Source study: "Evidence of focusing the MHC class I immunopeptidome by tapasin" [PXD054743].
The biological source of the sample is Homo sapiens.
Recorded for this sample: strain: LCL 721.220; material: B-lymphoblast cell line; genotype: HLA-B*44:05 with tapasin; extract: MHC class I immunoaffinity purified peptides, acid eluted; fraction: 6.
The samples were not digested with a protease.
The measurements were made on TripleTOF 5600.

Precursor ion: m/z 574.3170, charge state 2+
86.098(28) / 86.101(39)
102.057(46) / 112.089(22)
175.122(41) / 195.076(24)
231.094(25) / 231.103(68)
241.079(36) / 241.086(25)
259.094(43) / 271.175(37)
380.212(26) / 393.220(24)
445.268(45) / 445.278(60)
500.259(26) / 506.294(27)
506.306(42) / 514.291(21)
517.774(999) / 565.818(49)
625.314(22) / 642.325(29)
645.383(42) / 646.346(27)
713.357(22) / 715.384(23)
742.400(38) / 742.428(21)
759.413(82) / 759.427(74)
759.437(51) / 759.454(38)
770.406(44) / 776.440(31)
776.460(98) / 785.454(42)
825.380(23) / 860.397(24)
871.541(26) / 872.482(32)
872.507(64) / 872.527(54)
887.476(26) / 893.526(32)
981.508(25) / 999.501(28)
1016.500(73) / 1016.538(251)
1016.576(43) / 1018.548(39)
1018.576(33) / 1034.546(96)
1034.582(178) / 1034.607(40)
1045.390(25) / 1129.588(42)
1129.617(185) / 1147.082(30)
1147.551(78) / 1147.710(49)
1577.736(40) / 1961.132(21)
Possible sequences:
- EEINRFARL (confident, 99%)
Mods: none
Explained intensity: 25%
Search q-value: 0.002
Protein's organism: Homo sapiens
Measured neutral mass: 1146.619 Da
Peak annotations: 506.306 = y4; 776.460 = y6; 445.268 = y7++; 1018.576 = y8; 259.094 = b2; 642.325 = b5; 1016.538 = b8; 271.175 = y2-NH3; 645.383 = y5-NH3; 759.427 = y6-NH3; 380.212 = y6-NH3++; 872.507 = y7-NH3; 241.079 = b2-H2O; 999.501 = b8-NH3; 500.259 = b8-NH3++; 102.057 = a1; 231.094 = a2; 86.098 = imm L/I; 112.089 = imm R-NH3